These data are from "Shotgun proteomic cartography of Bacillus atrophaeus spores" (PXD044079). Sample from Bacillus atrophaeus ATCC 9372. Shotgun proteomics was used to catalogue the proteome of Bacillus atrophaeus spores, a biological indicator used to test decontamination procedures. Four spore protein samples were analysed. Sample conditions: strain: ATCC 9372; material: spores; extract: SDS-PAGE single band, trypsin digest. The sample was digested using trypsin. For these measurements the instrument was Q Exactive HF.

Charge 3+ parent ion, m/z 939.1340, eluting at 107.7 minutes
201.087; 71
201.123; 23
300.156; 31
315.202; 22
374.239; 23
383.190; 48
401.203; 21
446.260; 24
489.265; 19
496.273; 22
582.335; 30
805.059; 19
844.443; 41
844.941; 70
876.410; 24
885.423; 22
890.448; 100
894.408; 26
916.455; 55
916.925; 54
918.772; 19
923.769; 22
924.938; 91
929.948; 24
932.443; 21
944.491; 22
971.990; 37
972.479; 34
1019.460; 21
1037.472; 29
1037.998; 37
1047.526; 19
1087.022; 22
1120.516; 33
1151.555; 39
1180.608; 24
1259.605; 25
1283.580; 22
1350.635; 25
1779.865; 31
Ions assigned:
mz,ion
201.09,b2
201.12,y2-NH3
300.16,b3
383.19,b4-H2O
401.20,b4
446.26,y4
496.27,b5-H2O
890.45,y16^2+
944.49,y9
971.99,y17^2+
1087.02,y19^2+
1151.56,y20^2+
1350.64,y12
1779.87,y16
Putative peptide: AEVTIEVMYPGFKYQDGDQVVEVAK - very likely
Modified residues: none
Formula: C127H195N29O41S
Monoisotopic mass: 2814.3786 Da
Cleavages seen: 10 of 24
Species: Bacillus atrophaeus
Observed mass: 2814.380 Da